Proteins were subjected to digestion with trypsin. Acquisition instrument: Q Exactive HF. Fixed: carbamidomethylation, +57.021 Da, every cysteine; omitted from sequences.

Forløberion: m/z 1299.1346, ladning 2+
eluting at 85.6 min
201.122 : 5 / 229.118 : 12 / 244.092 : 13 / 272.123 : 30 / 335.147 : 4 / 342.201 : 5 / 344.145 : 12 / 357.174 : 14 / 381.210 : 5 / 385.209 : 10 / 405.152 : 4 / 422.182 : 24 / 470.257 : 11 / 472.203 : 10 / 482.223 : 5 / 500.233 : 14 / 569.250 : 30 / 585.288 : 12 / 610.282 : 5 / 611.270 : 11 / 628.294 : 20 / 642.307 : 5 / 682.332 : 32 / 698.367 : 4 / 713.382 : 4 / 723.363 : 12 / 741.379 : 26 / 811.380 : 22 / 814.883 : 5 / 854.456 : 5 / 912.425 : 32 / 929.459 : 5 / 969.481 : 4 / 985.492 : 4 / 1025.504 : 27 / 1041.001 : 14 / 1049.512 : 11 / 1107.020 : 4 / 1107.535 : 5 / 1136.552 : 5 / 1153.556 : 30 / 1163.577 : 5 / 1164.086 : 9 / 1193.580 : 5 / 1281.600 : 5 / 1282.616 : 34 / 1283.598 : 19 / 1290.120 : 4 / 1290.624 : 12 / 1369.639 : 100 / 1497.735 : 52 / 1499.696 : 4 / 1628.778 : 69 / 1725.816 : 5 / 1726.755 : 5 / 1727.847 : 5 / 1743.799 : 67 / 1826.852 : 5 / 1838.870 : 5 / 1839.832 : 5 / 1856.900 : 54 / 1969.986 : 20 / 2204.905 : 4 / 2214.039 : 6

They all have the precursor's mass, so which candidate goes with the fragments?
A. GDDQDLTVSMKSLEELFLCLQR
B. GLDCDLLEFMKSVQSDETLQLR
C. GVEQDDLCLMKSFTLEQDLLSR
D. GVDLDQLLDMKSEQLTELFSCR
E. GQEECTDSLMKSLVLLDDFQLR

Chosen: D (GVDLDQLLDMKSEQLTELFSCR). Matches among the b and y ions: 0 for A, 0 for B, 0 for C, 27 for D and 0 for E.

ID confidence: 99%
Ions assigned:
  201.12 internal DL-CO
  229.12 internal DL
  244.09 internal DQ
  272.12 b_3
  335.15 y_2
  342.20 internal LLD
  344.15 internal DLD
  357.17 internal LDQ
  385.21 b_4
  405.15 y_3-NH3
  422.18 y_3
  470.26 internal LDQL
  472.20 internal DLDQ
  482.22 b_5-H2O
  500.23 b_5
  569.25 y_4
  610.28 b_6-H2O
  611.27 b_6-NH3
  628.29 b_6
  682.33 y_5
  713.38 a_7
  723.36 b_7-H2O
  741.38 b_7
  811.38 y_6
  814.88 y_13(2+)
  854.46 b_8
  912.43 y_7
  969.48 b_9
  985.49 y_16(2+)
  1025.50 y_8
  1041.00 y_17-NH3(2+)
  1049.51 y_17(2+)
  1107.02 y_18(2+)
  1136.55 y_9-NH3
  1153.56 y_9
  1163.58 y_19(2+)
  1164.09 y_19(2+) iso1
  1282.62 y_10
  1290.12 prec-H2O(2+)
  1290.62 prec-NH3(2+)
  1369.64 y_11
  1497.74 y_12
  1628.78 y_13
  1725.82 y_14-H2O
  1726.76 y_14-NH3
  1743.80 y_14
  1838.87 y_15-H2O
  1839.83 y_15-NH3
  1856.90 y_15
  1969.99 y_16